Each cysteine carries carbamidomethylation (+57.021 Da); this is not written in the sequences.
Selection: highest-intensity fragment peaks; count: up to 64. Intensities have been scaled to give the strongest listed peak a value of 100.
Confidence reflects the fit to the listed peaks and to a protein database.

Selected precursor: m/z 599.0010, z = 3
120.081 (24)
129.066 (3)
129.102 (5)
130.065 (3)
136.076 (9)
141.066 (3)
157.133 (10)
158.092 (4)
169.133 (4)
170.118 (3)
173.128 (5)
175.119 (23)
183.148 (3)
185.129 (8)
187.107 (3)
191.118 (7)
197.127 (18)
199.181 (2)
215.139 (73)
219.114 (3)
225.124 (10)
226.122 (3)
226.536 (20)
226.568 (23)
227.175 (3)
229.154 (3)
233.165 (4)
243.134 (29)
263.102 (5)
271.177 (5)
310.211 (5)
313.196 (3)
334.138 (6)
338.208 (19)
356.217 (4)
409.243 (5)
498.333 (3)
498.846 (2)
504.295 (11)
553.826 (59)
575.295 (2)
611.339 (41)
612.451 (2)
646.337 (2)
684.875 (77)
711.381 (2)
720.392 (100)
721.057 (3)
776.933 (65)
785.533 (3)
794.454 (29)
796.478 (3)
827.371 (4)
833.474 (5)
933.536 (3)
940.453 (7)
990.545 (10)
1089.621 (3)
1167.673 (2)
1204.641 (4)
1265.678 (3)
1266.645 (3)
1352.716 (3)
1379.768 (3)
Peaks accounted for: y1 175.119 | y6 794.454 | y8²⁺ 504.295 | y9²⁺ 553.826 | y10²⁺ 611.339 | y11²⁺ 684.875 | y12²⁺ 720.392 | y13²⁺ 776.933 | y14²⁺ 833.474 | b2 243.134 | b3 356.217 | y1-NH3 158.092 | y2-NH3 271.177 | y7-NH3 933.536 | y8-NH3 990.545 | y9-NH3 1089.621 | y10-NH3 1204.641 | y12-H2O²⁺ 711.381 | b2-H2O 225.124 | b3-H2O 338.208 | b4-H2O 409.243 | a2 215.139 | internal LA-CO 157.133 | internal PV-CO 169.133 | internal LA 185.129 | internal AF-CO 191.118 | internal PV 197.127 | internal LL-CO 199.181 | internal AF 219.114 | internal LL 227.175 | internal FD 263.102 | internal VGR 313.196 | internal AFD 334.138 | F immonium 120.081 | Y immonium 136.076
ID: ELLAFDVGRPVFYLR
Assignment confidence: confident, 99%
Modified residues: none
Molecular formula: C86H131N21O21
Calculated monoisotopic mass: 1793.9828 Da
Precursor error: -0.9 ppm
Protein match: Reverse gyrase (rgy, A0ABX5QV74)
Protein positions: 285-299
Neutral mass: 1793.981 Da
Residues whose order the peaks leave open: G8-R9, P10-L14

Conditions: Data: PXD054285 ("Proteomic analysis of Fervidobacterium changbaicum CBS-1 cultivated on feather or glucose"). The sample was sourced from Fervidobacterium changbaicum. Bead-beating protein extraction, short SDS-PAGE migration, single band excision, cysteine alkylation, trypsin digestion; Exploris 480 data-dependent acquisition, label-free spectral counting. Experimental condition: strain: CBS-1; genome: CP026721. The peptides result from digestion with trypsin. The mass spectrometer was Orbitrap Exploris 480.